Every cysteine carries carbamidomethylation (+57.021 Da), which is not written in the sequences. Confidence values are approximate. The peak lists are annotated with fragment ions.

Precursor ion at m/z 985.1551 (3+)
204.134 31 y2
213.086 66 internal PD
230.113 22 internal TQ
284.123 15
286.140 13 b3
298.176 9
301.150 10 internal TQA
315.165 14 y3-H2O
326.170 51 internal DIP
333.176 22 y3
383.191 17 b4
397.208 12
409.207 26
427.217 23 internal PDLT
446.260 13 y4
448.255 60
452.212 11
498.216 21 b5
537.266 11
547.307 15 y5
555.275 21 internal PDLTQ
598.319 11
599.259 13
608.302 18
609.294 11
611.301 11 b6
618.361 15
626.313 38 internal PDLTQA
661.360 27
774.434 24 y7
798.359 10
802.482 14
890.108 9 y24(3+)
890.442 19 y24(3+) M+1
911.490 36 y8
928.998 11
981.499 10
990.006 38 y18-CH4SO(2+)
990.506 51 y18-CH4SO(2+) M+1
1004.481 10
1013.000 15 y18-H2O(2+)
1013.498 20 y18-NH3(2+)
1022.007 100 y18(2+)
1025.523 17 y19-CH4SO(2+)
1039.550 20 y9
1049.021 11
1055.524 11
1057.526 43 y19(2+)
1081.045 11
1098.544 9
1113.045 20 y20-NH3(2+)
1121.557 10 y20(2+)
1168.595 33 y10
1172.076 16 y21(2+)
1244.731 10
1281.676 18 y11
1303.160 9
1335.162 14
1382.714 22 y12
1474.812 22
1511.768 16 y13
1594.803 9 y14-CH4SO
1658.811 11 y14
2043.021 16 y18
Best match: GDIPDLTQAPSSLM(+15.99)ETLEQHLNTLEGK
Match confidence: firm
Other contenders: none
Error: +1.6 ppm | Matched intensity: 71% | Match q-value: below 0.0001 | From protein: Clathrin coat assembly protein AP180 (Snap91, Q61548) | Location: 262-288 | Organism: Mus musculus | Residues the ladder does not order: G1-I3, P10-L13, L21-N22, G26-K27

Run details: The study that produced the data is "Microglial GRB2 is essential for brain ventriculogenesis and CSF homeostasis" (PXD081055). The origin of the sample is Mus musculus. The sample: material: whole brain; genotype: wild type (Grb2 fl/fl control). Digest: trypsin. The measurements used Q Exactive Plus as the mass spectrometer and HCD for fragmentation.